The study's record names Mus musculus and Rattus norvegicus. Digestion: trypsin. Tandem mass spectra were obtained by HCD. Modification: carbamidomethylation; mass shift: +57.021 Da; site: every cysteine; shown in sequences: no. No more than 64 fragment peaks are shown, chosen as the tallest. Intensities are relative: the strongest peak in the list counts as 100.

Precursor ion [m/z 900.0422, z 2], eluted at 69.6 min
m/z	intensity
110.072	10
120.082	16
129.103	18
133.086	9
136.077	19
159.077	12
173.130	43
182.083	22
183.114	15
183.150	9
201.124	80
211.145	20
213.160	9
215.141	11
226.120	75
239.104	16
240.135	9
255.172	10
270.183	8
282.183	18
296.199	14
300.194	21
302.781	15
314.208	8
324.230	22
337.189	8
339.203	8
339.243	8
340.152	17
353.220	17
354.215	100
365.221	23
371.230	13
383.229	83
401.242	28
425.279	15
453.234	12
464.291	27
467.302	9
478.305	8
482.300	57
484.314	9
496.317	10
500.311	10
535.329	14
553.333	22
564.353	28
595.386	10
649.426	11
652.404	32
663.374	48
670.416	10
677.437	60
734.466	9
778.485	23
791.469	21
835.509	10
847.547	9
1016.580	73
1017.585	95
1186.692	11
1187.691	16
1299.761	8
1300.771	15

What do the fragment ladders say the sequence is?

Converting the precursor at m/z 900.0422 (2+) to neutral mass gives 1798.070 Da.

y ladder from the C-terminus, baseline water + proton = 19.018:
y1 182.083: +163.065 = Y
y2 239.104: +57.021 = G
y3 340.152: +101.048 = T
y4 453.234: +113.082 = L/I
y6 663.374: +210.140 = a gap that may be L/I + P (this step gives no order)
y7 791.469: +128.095 = K
y9 1016.580: +225.111 = a gap that may be P + Q (this step gives no order)
y11 1186.692: +170.112 = a gap that may be A + V, or G + L/I (this step gives no order)
y12 1299.761: +113.069 = L/I
Last y -> MH+ (whole peptide): 499.32 = a stretch that the mass alone does not identify

From the N-terminus, the b series, with one proton (1.007) as its origin:
b2 201.124: +200.117 = a gap that may be L/I + S, or T + V (this step gives no order)
b3 300.194: +99.070 = V
b4 401.242: +101.048 = T
b5 500.311: +99.069 = V
b7 670.416: +170.105 = a gap that may be A + V, or G + L/I (this step gives no order)

b 670.416 plus y 1186.692 differs from the neutral mass plus two protons by 57.02 = G
b 670.416 plus y 1016.580 differs from the neutral mass plus two protons by 113.09 = L/I

So far the sequence reads [200.117 Da]VTVLGL[225.111 Da]K[210.140 Da]LTGY, with masses in place of the unread parts. Leu and Ile weigh the same, so both are written L.

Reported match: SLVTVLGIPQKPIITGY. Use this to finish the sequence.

200.117 Da is SL, whose residues add up to 200.116.
225.111 Da is PQ, whose residues add up to 225.111.
210.140 Da is PI, whose residues add up to 210.137.
Calculated mass 1798.060 Da; observed 1798.070 Da.

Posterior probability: 0.99
Annotation: 182.08 y1, 239.10 y2, 340.15 y3, 453.23 y4, 663.37 y6, 791.47 y7, 1016.58 y9, 1186.69 y11, 1299.76 y12, 201.12 b2, 300.19 b3, 401.24 b4, 500.31 b5, 670.42 b7, 183.11 b2-H2O, 282.18 b3-H2O, 383.23 b4-H2O, 482.30 b5-H2O, 595.39 b6-H2O, 652.40 b7-H2O, 173.13 a2, 159.08 TG internal, 183.15 IP-CO internal, 211.15 IP internal, 213.16 LV internal, 215.14 IT internal, 226.12 PQ internal, 270.18 VLG internal, 296.20 LVT-H2O internal, 314.21 LVT internal, 324.23 PII internal, 339.20 IPQ internal, 339.24 KPI internal, 354.22 PQK internal, 371.23 TVLG internal, 425.28 PIIT internal, 467.30 IPQK internal, 564.35 PQKPI internal, 677.44 PQKPII internal, 136.08 Y immonium, 1187.69 y11 isotope